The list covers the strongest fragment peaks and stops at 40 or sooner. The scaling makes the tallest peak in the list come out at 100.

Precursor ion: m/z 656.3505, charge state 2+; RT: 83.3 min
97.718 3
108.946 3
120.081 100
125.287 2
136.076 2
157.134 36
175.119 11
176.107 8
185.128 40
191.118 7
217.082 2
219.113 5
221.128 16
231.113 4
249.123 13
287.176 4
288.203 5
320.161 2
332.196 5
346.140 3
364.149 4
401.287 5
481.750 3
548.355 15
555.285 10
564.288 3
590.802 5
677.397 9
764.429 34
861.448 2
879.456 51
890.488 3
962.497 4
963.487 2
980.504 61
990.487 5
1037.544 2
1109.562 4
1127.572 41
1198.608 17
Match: LAFTDSEFLLR
Certainty: high
Modified residues: none | Calculated mass: 1310.6871 Da | Error: -0.5 ppm | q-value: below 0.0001 | Precursor neutral mass: 1310.686 Da | Order not shown by the fragments: none
Matched peaks: immonium F = 120.081, a2 = 157.134, y1 = 175.119, b2 = 185.128, internal-AF-CO = 191.118, internal-TD = 217.082, internal-AF = 219.113, internal-FT-CO = 221.128, internal-FT-H2O = 231.113, internal-FT = 249.123, y2 = 288.203, internal-AFT = 320.161, b3 = 332.196, internal-FTD-H2O = 346.140, internal-FTD = 364.149, y3 = 401.287, y8-H2O++ = 481.750, y4 = 548.355, y9-H2O++ = 555.285, y9++ = 564.288, y10-H2O++ = 590.802, y5 = 677.397, y6 = 764.429, y7-H2O = 861.448, y7 = 879.456, y8-H2O = 962.497, y8 = 980.504, y9-H2O = 1109.562, y9 = 1127.572, y10 = 1198.608

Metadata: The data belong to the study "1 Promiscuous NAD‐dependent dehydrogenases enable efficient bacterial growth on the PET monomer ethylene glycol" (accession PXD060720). The material is from Paracoccus denitrificans SD1. Experimental condition: material: cells. Proteins were digested with trypsin. Acquired on Orbitrap Exploris 480 with HCD.